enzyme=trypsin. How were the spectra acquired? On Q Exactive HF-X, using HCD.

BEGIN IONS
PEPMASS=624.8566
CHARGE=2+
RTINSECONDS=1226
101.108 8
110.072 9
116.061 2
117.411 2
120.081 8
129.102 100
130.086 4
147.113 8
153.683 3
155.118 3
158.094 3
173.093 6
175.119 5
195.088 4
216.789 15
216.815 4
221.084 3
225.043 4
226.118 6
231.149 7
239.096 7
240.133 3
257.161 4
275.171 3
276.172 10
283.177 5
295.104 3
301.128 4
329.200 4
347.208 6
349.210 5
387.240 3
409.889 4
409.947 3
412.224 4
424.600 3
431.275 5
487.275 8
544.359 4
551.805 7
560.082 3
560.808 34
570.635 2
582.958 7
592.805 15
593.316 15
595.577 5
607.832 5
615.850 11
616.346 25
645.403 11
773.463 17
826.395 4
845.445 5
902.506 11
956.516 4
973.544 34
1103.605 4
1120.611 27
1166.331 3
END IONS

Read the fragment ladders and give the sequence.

For precursor m/z 624.8566 and charge 2+: neutral mass 1247.699 Da.

y series, C-terminal residue first, counted from water plus a proton (19.018):
y1 147.113: +128.095 = K
y2 275.171: +128.058 = Q
y3 431.275: +156.104 = R
y4 544.359: +113.084 = L/I
y5 645.403: +101.044 = T
y6 773.463: +128.060 = Q
y7 902.506: +129.043 = E
y8 973.544: +71.038 = A
y9 1120.611: +147.067 = F
From the final y ion to the whole peptide (MH+): 128.09 = K

Series: b; read from: N-terminus; start: a proton (1.007):
b2 276.172: +275.165 = possibly F + K (order not shown)
b3 347.208: +71.036 = A

Answer: the peptide is KFAEQTLRQK, with calculated mass 1247.699 Da. The steps do not tell L from I, so the letters chosen there are not shown by the ladders.

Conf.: confident
Fragment annotation: 147.11 y1; 275.17 y2; 431.28 y3; 544.36 y4; 645.40 y5; 773.46 y6; 387.24 y6++; 902.51 y7; 973.54 y8; 487.28 y8++; 1120.61 y9; 560.81 y9++; 276.17 b2; 347.21 b3; 551.81 b9++; 129.10 y1-H2O; 130.09 y1-NH3; 257.16 y2-H2O; 329.20 b3-H2O; 101.11 a1; 615.85 prec-H2O++; 616.35 prec-NH3++; 120.08 imm(F)